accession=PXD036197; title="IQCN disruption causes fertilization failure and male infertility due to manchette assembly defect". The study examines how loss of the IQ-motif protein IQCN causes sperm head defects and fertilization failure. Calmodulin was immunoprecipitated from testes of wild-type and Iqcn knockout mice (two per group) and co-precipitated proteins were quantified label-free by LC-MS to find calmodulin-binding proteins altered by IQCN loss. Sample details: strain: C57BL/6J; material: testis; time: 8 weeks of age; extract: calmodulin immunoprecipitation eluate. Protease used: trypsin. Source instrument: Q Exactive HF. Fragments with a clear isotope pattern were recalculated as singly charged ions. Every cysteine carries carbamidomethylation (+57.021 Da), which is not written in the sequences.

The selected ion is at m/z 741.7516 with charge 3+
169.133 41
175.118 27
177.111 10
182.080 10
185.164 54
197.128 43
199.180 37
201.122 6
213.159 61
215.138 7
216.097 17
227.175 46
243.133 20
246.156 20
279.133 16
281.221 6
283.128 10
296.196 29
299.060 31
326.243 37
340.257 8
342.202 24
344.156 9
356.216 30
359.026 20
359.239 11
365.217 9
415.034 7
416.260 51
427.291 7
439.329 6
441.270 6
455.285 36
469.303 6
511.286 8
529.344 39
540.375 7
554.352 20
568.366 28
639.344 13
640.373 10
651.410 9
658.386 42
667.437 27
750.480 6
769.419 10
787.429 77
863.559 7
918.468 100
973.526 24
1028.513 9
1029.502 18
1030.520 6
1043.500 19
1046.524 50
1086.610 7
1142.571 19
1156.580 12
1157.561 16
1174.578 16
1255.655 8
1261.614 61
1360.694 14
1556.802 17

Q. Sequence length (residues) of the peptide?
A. Length: 20 residues.

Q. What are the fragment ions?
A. y1 175.118; y2 246.156; y3 359.239; y4 416.260; y5 529.344; y6 658.386; y7 787.429; y8 918.468; y9 1046.524; y10 1174.578; y11 1261.614; y12 1360.694; y14 1556.802; b2 213.159; b3 326.243; b4 439.329; b5 568.366; b6 667.437; b8 863.559; y6-H2O 640.373; y7-H2O 769.419; y9-H2O 1028.513; y9-NH3 1029.502; y10-H2O 1156.580; y10-NH3 1157.561; a2 185.164; a5 540.375; internal-VP-CO 169.133; internal-VP 197.128; internal-LL-CO 199.180; internal-LE-CO 215.138; internal-SQ 216.097; internal-LL 227.175; internal-LE 243.133; internal-VPV 296.196; internal-LEV 342.202; internal-SQQ 344.156; internal-LLE 356.216; internal-VLLE 455.285; internal-PVVSQ 511.286; internal-PVVSQQ 639.344

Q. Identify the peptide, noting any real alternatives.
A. LVLLEVPVVSQQMEELGLAR (secure, 99%)

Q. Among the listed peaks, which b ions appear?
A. b2, b3, b4, b5, b6 and b8.

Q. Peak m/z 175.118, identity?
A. The m/z 175.118 peak is y1, meaning the last residue (R), charge 1+.

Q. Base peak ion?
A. That's y8 at m/z 918.468, in other words the last 8 residues (MEELGLAR), charge 1+.

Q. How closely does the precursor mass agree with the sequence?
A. The deviation from the calculated m/z of 741.7521 is -0.7 ppm.